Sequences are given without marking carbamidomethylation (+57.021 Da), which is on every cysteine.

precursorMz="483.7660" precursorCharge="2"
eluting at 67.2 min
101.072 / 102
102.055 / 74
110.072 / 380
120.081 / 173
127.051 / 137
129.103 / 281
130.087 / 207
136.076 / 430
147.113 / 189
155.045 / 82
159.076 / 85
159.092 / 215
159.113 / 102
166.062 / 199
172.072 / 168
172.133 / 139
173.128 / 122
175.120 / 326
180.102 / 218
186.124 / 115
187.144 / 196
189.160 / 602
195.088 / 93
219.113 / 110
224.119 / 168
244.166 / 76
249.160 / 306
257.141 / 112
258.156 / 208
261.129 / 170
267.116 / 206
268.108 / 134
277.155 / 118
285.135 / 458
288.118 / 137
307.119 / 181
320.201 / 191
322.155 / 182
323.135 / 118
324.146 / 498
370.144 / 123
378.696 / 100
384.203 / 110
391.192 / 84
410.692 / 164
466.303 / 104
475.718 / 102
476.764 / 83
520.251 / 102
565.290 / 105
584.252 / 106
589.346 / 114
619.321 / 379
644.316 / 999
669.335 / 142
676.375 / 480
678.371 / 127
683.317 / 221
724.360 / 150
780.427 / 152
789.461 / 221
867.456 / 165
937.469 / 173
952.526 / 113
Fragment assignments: 147.113: y(1) +K | 780.427: y(7) | 867.456: y(8) +S | 129.103: y(1)-H2O | 130.087: y(1)-NH3 | 676.375: y(6)-NH3 | 159.113: a(2) | 101.072: immonium Q | 120.081: immonium F
Candidates, best first:
* VSSFLQASK | 90%
Modified residues: none
Chemical formula: C43H71N11O14
Monoisotopic mass: 965.5182 Da
Precursor mass error: -0.8 ppm
Explained intensity: 15%
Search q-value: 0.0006
Protein match: Actin-binding protein IPP (IPP, A0A8V1AD60)
Position in protein: 299-307
Measured neutral mass: 965.517 Da

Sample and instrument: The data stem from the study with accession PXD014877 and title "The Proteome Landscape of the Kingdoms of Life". Recorded for this sample: organism: Gallus gallus; fraction: high-pH fraction 7. The digest was prepared with trypsin. These are HCD spectra acquired on Q Exactive.